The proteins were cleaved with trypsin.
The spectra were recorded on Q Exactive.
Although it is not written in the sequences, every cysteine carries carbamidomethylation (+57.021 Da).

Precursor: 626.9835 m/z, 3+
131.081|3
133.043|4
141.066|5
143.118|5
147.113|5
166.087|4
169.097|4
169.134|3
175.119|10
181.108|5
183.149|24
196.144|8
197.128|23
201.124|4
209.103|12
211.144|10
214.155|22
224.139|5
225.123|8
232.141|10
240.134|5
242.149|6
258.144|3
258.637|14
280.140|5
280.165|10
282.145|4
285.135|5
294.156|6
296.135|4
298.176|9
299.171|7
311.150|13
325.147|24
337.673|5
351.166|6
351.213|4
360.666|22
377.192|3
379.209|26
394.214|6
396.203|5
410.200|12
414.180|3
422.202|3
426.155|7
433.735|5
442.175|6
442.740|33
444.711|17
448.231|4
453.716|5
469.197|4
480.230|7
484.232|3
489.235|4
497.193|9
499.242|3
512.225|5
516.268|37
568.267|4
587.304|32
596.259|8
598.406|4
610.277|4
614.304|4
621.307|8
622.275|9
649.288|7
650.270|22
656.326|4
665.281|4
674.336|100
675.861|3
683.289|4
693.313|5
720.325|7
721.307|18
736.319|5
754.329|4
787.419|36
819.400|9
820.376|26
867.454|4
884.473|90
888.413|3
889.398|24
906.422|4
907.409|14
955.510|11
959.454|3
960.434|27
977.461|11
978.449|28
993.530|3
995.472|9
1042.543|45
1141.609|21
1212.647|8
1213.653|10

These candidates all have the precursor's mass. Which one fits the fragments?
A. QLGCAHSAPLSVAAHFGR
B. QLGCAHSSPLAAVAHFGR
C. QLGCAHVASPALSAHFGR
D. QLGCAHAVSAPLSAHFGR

Pick D, QLGCAHAVSAPLSAHFGR.

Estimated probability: 0.99
Assigned peaks: 175.12 (y1), 232.14 (y2), 379.21 (y3), 516.27 (y4), 258.64 (y4²⁺), 587.30 (y5), 294.16 (y5²⁺), 674.34 (y6), 337.67 (y6²⁺), 787.42 (y7), 394.21 (y7²⁺), 884.47 (y8), 442.74 (y8²⁺), 955.51 (y9), 1042.54 (y10), 1141.61 (y11), 1212.65 (y12), 819.40 (y16²⁺), 242.15 (b2), 299.17 (b3), 995.47 (b10), 499.24 (y4-NH3), 656.33 (y6-H2O), 867.45 (y8-NH3), 433.74 (y8-H2O²⁺), 224.14 (b2-H2O), 225.12 (b2-NH3), 282.15 (b3-NH3), 442.18 (b4-NH3), 512.23 (b5-H2O), 649.29 (b6-H2O), 650.27 (b6-NH3), 325.15 (b6-H2O²⁺), 720.33 (b7-H2O), 721.31 (b7-NH3), 360.67 (b7-H2O²⁺), 820.38 (b8-NH3), 410.20 (b8-H2O²⁺), 906.42 (b9-H2O), 907.41 (b9-NH3), 453.72 (b9-H2O²⁺), 977.46 (b10-H2O), 978.45 (b10-NH3), 489.24 (b10-H2O²⁺), 214.16 (a2), 621.31 (precursor-NH3³⁺), 169.10 (int. AP), 181.11 (int. AH-CO), 183.15 (int. PL-CO), 201.12 (int. LS), 209.10 (int. AH), 211.14 (int. PL), 240.13 (int. AVS-H2O), 258.14 (int. AVS), 280.14 (int. AHA), 280.17 (int. PLS-H2O), 285.14 (int. HF), 296.14 (int. SAH), 298.18 (int. PLS), 426.16 (int. GCAH), 133.04 (Imm-C(cam)), 1213.65 (y12 isotope)